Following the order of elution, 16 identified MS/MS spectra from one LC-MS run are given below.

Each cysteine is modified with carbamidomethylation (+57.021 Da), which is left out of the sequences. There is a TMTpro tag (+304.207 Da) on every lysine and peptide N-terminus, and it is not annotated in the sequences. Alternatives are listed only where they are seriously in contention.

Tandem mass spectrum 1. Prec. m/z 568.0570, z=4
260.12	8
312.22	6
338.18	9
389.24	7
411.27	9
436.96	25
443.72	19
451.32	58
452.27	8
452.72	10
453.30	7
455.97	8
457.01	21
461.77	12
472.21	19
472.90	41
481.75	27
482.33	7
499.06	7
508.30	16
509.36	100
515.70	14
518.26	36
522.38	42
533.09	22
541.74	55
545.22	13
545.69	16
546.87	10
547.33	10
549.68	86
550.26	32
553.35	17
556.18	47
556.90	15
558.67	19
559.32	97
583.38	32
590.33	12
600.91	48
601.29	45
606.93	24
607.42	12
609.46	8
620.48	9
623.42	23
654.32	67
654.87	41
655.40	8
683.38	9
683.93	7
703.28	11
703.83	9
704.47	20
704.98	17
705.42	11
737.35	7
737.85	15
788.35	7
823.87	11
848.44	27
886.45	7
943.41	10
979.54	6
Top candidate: HDEAEGPAPVPGNATAK
Confidence in the match: 0.99
Explained peaks:
- 451.32: y1
- 522.38: y2
- 623.42: y3
- 312.22: y3^2
- 481.75: y7^2
- 886.45: b5
- 443.72: b5^2
- 943.41: b6
- 472.21: b6^2
- 556.18: b8^2
- 654.32: b10^2
- 703.28: b11^2
- 788.35: b13^2
- 823.87: b14^2
- 547.33: b8-H2O^2
- 452.27: y1+i

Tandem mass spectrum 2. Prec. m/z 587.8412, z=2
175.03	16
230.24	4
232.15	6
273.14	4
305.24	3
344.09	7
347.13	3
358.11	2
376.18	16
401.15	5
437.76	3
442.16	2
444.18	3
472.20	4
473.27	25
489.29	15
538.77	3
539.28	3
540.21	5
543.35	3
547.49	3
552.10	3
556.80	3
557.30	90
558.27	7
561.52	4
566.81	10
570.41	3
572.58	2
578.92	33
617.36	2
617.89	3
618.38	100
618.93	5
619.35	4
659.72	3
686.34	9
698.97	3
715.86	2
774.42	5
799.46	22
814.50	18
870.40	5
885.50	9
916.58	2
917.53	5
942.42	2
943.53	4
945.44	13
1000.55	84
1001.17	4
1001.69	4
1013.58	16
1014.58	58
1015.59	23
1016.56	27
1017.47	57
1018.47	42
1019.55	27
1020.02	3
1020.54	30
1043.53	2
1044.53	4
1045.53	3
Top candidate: ALEPVADR
Confidence in the match: 0.99
Explained peaks:
- 175.03: y1
- 557.30: y5
- 686.34: y6
- 799.46: y7
- 376.18: b1
- 489.29: b2
- 618.38: b3
- 814.50: b5
- 885.50: b6
- 1000.55: b7
- 273.14: y2-NH3
- 442.16: y4-H2O
- 539.28: y5-H2O
- 540.21: y5-NH3
- 578.92: parent-H2O^2
- 558.27: y5+i

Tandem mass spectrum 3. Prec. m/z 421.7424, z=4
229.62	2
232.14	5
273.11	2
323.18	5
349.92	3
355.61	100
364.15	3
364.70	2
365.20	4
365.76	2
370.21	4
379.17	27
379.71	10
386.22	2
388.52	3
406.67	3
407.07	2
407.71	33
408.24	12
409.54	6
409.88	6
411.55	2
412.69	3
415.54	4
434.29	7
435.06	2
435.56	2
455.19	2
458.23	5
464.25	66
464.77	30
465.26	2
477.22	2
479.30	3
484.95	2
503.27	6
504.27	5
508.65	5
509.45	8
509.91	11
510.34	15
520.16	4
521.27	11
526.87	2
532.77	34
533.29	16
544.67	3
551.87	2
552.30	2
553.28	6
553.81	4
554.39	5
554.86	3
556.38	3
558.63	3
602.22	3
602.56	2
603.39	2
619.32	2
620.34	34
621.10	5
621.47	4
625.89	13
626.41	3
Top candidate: ESVHLSLRPEGR
Confidence in the match: 0.99
Explained peaks:
- 232.14: y2
- 458.23: y4
- 407.71: y7^2
- 464.25: y8^2
- 532.77: y9^2
- 355.61: y9^3
- 625.89: y11^2
- 434.29: b1
- 521.27: b2
- 620.34: b3
- 379.17: b4^2

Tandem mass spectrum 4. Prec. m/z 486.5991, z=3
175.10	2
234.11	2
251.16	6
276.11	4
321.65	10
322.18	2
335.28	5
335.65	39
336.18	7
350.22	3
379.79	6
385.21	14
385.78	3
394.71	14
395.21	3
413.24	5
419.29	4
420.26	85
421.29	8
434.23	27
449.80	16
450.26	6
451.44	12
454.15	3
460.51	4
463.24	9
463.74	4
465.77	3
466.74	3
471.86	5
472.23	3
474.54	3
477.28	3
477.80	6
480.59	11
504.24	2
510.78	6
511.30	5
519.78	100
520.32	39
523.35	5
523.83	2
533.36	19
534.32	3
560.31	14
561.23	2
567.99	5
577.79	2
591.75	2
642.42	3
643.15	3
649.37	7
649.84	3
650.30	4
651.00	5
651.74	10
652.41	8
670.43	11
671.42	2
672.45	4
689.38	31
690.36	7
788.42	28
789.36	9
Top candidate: DLHVEFHTR
Confidence in the match: 0.99
Explained peaks:
- 175.10: y1
- 276.11: y2
- 413.24: y3
- 560.31: y4
- 689.38: y5
- 788.42: y6
- 394.71: y6^2
- 463.24: y7^2
- 519.78: y8^2
- 420.26: b1
- 533.36: b2
- 670.43: b3
- 335.65: b3^2
- 385.21: b4^2
- 449.80: b5^2
- 523.35: b6^2
- 652.41: b3-H2O
- 480.59: parent-H2O^3
- 421.29: b1+i
- 534.32: b2+i
- 561.23: y4+i
- 671.42: b3+i
- 690.36: y5+i
- 789.36: y6+i

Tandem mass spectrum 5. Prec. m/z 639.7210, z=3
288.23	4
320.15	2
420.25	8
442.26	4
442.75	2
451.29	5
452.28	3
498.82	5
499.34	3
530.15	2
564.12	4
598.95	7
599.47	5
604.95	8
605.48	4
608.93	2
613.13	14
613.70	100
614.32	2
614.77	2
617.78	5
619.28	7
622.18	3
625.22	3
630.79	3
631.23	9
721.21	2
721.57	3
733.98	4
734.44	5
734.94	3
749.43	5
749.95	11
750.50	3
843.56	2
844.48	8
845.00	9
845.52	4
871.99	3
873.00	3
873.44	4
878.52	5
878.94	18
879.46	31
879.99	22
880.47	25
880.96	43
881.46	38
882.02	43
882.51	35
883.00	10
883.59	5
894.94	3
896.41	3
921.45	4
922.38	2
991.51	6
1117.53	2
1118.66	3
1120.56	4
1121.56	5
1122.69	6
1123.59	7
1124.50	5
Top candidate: DATEAEIKK
Confidence in the match: 0.90
Explained peaks:
- 451.29: y1
- 598.95: y5^2
- 749.95: y8^2
- 420.25: b1
- 921.45: b6
- 733.98: b8^2
- 922.38: b6+i

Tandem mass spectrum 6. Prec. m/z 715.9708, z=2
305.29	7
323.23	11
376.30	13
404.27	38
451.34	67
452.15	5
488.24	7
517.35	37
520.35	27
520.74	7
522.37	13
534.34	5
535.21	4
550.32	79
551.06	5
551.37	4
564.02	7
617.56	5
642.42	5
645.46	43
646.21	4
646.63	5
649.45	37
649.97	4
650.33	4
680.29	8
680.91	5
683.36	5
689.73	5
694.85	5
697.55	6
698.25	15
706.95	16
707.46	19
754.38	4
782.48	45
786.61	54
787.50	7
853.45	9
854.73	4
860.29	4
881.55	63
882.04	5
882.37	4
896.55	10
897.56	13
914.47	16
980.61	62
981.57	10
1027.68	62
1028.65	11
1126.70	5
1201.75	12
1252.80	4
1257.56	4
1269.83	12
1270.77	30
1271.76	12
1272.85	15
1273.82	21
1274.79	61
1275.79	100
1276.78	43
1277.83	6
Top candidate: VLQHVVK
Confidence in the match: 0.99
Explained peaks:
- 451.34: y1
- 550.32: y2
- 649.45: y3
- 786.61: y4
- 914.47: y5
- 1027.68: y6
- 404.27: b1
- 517.35: b2
- 645.46: b3
- 782.48: b4
- 881.55: b5
- 980.61: b6
- 896.55: y5-H2O
- 897.56: y5-NH3
- 376.30: a1
- 617.56: a3
- 706.95: parent-H2O^2
- 452.15: y1+i
- 787.50: y4+i
- 981.57: b6+i
- 1028.65: y6+i

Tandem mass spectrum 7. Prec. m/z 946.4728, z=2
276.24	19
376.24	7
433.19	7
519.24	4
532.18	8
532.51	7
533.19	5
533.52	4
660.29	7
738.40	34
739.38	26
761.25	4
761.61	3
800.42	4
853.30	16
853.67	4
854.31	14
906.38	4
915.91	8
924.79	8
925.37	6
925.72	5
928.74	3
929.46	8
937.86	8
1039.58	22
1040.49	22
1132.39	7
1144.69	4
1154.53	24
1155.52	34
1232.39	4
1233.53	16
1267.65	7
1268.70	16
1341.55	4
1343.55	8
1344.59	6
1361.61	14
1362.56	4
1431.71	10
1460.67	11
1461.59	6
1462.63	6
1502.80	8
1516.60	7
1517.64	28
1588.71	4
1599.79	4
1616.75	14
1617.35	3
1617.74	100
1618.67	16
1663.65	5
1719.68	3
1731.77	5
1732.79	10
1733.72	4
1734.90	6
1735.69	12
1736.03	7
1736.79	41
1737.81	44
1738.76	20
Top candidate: AGVQTYDDLYADTR
Confidence in the match: 0.99
Explained peaks:
- 276.24: y2
- 738.40: y6
- 853.30: y7
- 1516.60: y13
- 376.24: b1
- 433.19: b2
- 532.51: b3
- 660.29: b4
- 761.61: b5
- 1039.58: b7
- 1154.53: b8
- 1267.65: b9
- 1616.75: b12
- 1343.55: y11-NH3
- 906.38: b6-H2O
- 1599.79: b12-NH3
- 1588.71: a12
- 1344.59: y11-NH3+i

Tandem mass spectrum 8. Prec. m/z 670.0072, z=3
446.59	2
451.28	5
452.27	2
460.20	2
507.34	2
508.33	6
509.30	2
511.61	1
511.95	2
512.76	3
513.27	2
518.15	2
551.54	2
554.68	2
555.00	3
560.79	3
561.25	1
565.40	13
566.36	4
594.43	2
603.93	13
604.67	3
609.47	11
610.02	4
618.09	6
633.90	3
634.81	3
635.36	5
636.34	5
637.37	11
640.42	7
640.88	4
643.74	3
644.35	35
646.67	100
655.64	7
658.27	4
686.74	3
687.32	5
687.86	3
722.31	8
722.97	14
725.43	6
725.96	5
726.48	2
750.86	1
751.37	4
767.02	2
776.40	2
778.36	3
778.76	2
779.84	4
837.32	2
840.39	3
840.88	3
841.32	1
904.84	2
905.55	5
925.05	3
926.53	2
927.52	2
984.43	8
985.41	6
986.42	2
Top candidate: DEGACFPSGFAGGK
Confidence in the match: 0.90
Explained peaks:
- 451.28: y1
- 508.33: y2
- 565.40: y3
- 636.34: y4
- 840.39: y6
- 512.76: y8^2
- 837.32: b5
- 984.43: b6
- 452.27: y1+i
- 509.30: y2+i
- 566.36: y3+i
- 985.41: b6+i

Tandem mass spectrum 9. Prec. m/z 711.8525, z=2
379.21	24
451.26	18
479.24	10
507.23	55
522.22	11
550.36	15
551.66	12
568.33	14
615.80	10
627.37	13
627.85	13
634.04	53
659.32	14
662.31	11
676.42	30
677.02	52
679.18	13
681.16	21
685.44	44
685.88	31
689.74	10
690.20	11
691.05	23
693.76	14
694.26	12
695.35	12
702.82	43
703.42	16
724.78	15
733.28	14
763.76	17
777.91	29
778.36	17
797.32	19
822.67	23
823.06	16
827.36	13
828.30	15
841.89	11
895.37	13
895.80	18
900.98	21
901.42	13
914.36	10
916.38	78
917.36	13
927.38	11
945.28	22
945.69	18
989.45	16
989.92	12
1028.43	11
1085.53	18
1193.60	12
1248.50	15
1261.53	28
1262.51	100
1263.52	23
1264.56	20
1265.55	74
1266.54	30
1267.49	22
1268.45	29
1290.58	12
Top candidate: SDSWFTGYR
Confidence in the match: 0.90
Explained peaks:
- 916.38: y7
- 507.23: b2
- 927.38: b5
- 1028.43: b6
- 1085.53: b7
- 1248.50: b8
- 479.24: a2 or y4-NH3
- 702.82: parent-H2O^2
- 917.36: y7+i

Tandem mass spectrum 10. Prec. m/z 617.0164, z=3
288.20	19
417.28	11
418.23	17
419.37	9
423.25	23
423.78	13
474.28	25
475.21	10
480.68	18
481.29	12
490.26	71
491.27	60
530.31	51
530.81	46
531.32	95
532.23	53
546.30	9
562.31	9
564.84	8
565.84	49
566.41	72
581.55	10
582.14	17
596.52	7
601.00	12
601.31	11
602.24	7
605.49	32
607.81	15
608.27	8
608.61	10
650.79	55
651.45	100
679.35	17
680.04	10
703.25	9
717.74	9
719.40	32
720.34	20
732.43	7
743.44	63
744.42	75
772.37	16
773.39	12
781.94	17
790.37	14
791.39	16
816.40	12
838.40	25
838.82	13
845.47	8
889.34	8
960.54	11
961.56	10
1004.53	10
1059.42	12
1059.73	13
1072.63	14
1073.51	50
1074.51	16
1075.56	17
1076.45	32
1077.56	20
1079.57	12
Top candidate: ASVLGLDVATSGGEIR
Confidence in the match: 0.90
Explained peaks:
- 288.20: y2
- 417.28: y3
- 474.28: y4
- 531.32: y5
- 719.40: y7
- 790.37: y8
- 1004.53: y10
- 562.31: b3
- 732.43: b5
- 845.47: b6
- 960.54: b7
- 1059.73: b8
- 530.31: b8^2
- 565.84: b9^2
- 601.31: y6-NH3
- 650.79: b11-H2O^2
- 679.35: b12-H2O^2
- 772.37: y8-H2O or b14-H2O^2
- 475.21: y4+i

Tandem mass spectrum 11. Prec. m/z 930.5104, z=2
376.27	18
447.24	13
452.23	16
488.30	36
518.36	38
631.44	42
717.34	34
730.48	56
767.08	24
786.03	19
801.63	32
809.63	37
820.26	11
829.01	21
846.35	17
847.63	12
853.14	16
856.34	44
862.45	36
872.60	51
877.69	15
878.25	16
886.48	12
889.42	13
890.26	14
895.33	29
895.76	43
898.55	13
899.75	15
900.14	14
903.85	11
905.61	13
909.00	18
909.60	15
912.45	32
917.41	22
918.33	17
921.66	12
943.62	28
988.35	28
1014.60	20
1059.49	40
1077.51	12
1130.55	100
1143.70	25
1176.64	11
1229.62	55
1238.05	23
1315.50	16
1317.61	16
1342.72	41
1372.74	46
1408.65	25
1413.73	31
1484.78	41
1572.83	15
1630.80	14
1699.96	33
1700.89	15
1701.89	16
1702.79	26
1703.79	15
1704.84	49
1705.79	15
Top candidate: AAALVAAAAEGGDAELR
Confidence in the match: 0.99
Explained peaks:
- 488.30: y4
- 717.34: y7
- 846.35: y8
- 917.41: y9
- 988.35: y10
- 1059.49: y11
- 1130.55: y12
- 1229.62: y13
- 1342.72: y14
- 1413.73: y15
- 1484.78: y16
- 376.27: b1
- 447.24: b2
- 518.36: b3
- 631.44: b4
- 730.48: b5
- 801.63: b6
- 872.60: b7
- 943.62: b8
- 1014.60: b9
- 1143.70: b10
- 1372.74: b13
- 1572.83: b15
- 921.66: parent-H2O^2

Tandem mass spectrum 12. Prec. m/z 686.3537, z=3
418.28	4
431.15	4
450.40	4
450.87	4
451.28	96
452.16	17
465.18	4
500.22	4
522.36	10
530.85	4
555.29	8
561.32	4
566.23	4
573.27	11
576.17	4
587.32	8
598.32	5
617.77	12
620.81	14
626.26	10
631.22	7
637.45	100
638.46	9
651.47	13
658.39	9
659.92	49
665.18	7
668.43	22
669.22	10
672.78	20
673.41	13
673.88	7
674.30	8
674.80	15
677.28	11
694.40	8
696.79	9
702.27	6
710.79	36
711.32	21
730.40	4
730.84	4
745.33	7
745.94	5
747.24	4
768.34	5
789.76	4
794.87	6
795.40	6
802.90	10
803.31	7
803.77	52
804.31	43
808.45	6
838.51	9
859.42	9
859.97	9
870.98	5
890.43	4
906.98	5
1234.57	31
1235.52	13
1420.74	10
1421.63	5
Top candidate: IIDDEDNDWWK
Confidence in the match: 0.99
Explained peaks:
- 451.28: y1
- 637.45: y2
- 418.28: b1
- 890.43: b5
- 1234.57: b8
- 617.77: b8^2
- 1420.74: b9
- 710.79: b9^2
- 803.77: b10^2
- 794.87: b10-H2O^2
- 452.16: y1+i
- 638.46: y2+i
- 1235.52: b8+i
- 1421.63: b9+i

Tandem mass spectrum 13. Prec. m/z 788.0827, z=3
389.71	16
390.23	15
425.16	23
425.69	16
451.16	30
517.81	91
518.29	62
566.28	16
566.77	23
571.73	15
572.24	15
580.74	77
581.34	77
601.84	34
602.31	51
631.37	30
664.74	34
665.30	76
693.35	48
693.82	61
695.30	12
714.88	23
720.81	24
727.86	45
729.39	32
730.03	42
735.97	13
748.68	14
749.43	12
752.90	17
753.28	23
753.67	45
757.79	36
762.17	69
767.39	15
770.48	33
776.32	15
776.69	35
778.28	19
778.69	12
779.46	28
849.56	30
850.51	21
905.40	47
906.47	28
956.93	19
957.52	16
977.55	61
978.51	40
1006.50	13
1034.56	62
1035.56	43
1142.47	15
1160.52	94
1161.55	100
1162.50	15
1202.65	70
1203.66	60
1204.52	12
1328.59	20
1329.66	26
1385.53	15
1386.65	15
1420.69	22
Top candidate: LAAAFAQGPAPGTPDEIFER
Confidence in the match: 0.99
Explained peaks:
- 451.16: y3
- 693.35: y5
- 905.40: y7
- 1006.50: y8
- 1160.52: y10
- 580.74: y10^2
- 1328.59: y12
- 665.30: y12^2
- 1385.53: y13
- 693.82: y13^2
- 757.79: y14^2
- 631.37: b4
- 389.71: b5^2
- 849.56: b6
- 977.55: b7
- 1034.56: b8
- 566.28: b9^2
- 1202.65: b10
- 602.31: b10^2
- 729.39: b13^2
- 956.93: b17^2
- 1142.47: y10-H2O
- 571.73: y10-H2O^2
- 390.23: a1
- 778.28: b14^2 or b5
- 850.51: b6+i
- 906.47: y7+i
- 978.51: b7+i
- 1035.56: b8+i
- 1203.66: b10+i
- 1386.65: y13+i

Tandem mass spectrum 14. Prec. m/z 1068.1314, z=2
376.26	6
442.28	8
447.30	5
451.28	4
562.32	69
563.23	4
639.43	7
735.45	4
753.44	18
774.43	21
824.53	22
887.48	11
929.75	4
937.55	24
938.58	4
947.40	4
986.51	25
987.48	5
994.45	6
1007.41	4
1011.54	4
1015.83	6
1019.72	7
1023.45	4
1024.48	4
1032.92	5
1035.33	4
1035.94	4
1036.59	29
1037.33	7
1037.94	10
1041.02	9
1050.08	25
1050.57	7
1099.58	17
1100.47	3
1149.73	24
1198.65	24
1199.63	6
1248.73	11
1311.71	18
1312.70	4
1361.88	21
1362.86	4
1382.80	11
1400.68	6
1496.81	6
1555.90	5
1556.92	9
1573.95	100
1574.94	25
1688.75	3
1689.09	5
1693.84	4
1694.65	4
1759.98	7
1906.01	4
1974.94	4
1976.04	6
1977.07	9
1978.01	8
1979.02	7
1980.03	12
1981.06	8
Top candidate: AADPDLVIVLANSTK
Confidence in the match: 0.99
Explained peaks:
- 451.28: y1
- 639.43: y3
- 753.44: y4
- 824.53: y5
- 937.55: y6
- 1036.59: y7
- 1149.73: y8
- 1248.73: y9
- 1361.88: y10
- 1573.95: y12
- 1689.09: y13
- 1759.98: y14
- 376.26: b1
- 447.30: b2
- 562.32: b3
- 774.43: b5
- 887.48: b6
- 986.51: b7
- 1099.58: b8
- 1198.65: b9
- 1311.71: b10
- 1382.80: b11
- 1496.81: b12
- 735.45: y4-H2O
- 1019.72: y7-NH3
- 1556.92: y12-NH3
- 563.23: b3+i
- 938.58: y6+i
- 987.48: b7+i
- 1100.47: b8+i
- 1199.63: b9+i
- 1312.70: b10+i
- 1362.86: y10+i
- 1574.94: y12+i

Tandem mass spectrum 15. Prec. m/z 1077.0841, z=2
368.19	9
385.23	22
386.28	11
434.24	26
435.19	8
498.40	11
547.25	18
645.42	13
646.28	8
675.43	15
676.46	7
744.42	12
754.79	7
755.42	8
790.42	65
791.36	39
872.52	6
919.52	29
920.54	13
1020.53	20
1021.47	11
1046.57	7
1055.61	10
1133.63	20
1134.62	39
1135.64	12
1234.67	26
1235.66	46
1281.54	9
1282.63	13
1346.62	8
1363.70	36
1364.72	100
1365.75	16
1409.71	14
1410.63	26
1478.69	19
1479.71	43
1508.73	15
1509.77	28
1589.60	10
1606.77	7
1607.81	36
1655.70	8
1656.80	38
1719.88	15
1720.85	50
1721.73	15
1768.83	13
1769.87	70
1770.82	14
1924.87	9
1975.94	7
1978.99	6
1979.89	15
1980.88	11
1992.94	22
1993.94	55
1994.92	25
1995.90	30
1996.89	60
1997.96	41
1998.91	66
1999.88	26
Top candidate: ELQDETGGFQVFIPLR
Confidence in the match: 0.99
Explained peaks:
- 385.23: y3
- 498.40: y4
- 645.42: y5
- 744.42: y6
- 872.52: y7
- 1133.63: y10
- 1234.67: y11
- 1363.70: y12
- 1478.69: y13
- 1606.77: y14
- 1719.88: y15
- 434.24: b1
- 547.25: b2
- 675.43: b3
- 790.42: b4
- 919.52: b5
- 1020.53: b6
- 1134.62: b8
- 1281.54: b9
- 1409.71: b10
- 1508.73: b11
- 1655.70: b12
- 1768.83: b13
- 1978.99: b15
- 368.19: y3-NH3
- 1346.62: y12-NH3
- 435.19: b1+i
- 676.46: b3+i
- 791.36: b4+i
- 920.54: b5+i
- 1021.47: b6+i
- 1135.64: b8+i

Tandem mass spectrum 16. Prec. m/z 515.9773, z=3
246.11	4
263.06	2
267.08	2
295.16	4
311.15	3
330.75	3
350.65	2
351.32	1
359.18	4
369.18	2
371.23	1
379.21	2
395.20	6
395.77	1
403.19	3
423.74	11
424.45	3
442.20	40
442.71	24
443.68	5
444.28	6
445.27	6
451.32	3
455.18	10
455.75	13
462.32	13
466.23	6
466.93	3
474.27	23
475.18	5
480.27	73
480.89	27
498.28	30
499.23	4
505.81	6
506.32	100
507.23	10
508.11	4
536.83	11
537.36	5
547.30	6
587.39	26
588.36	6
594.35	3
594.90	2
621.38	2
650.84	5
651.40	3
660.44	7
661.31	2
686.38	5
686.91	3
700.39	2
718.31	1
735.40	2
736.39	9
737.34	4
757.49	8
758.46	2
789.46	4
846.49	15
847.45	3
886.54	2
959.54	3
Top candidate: EILEGILDLAR
Confidence in the match: 0.90
Explained peaks:
- 246.11: y2
- 359.18: y3
- 474.27: y4
- 587.39: y5
- 700.39: y6
- 757.49: y7
- 379.21: y7^2
- 886.54: y8
- 547.30: b2
- 660.44: b3
- 789.46: b4
- 846.49: b5
- 423.74: b5^2
- 959.54: b6
- 480.27: b6^2
- 536.83: b7^2
- 594.35: b8^2
- 686.38: b10^2
- 475.18: y4+i
- 588.36: y5+i
- 661.31: b3+i
- 758.46: y7+i
- 847.45: b5+i

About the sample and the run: The biological source of the sample is Streptomyces formicae. Conditions of this sample: material: whole-cell biomass; medium: SFM agar; time: 5 days growth. The enzyme used for digestion was trypsin. Note that the data were acquired on Orbitrap Eclipse with CID fragmentation. Low-resolution MS/MS; allow 0.5 m/z on fragment masses.